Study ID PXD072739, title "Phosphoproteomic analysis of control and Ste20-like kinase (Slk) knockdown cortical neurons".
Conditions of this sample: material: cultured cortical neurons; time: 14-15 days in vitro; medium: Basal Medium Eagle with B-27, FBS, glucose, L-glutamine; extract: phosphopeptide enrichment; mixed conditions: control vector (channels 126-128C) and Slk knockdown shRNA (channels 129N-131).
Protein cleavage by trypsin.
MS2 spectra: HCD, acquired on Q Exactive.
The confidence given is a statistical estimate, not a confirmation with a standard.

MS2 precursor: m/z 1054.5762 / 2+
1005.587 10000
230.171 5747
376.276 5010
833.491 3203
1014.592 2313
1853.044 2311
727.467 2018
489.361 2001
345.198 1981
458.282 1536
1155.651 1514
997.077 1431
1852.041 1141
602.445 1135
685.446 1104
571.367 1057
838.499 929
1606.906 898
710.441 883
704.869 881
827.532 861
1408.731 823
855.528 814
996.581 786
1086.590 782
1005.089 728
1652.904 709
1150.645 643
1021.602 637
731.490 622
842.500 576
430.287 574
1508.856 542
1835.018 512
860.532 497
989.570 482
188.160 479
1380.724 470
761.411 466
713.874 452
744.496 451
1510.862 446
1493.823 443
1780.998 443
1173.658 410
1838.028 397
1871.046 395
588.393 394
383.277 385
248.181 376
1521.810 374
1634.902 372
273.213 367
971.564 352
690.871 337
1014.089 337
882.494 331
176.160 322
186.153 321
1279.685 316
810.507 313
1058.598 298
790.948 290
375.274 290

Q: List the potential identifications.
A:
- [+229.1629]-DIIRQPS[+79.9663]EEEIIK[+229.1629] (confidence 99%)

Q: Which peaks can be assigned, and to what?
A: y1 +K[+229.1629] at 376.276; y2 +I at 489.361; y3 +I at 602.445; y4 +E at 731.490; y5 +E at 860.532; y6 +E at 989.570; b1 +[+229.1629]-D at 345.198; b2 +I at 458.282; b3 +I at 571.367; b4 +R at 727.467; b5 +Q at 855.528; y6-H2O at 971.564; y7-H3PO4 at 1058.598; y8-H3PO4 at 1155.651; y12-H3PO4 2+ at 833.491; b4-NH3 at 710.441; b5-NH3 at 838.499; b7-H3PO4 at 1021.602; b8-H3PO4 at 1150.645; b9-H3PO4 at 1279.685; b10-H3PO4 at 1408.731; b10-H3PO4 2+ at 704.869; b11-H3PO4 at 1521.810; b11-H3PO4 2+ at 761.411; b12-H3PO4 at 1634.902; a2 at 430.287; a5 at 827.532; p-H3PO4 2+ at 1005.587; int IIR at 383.277; cleaved tag at 230.171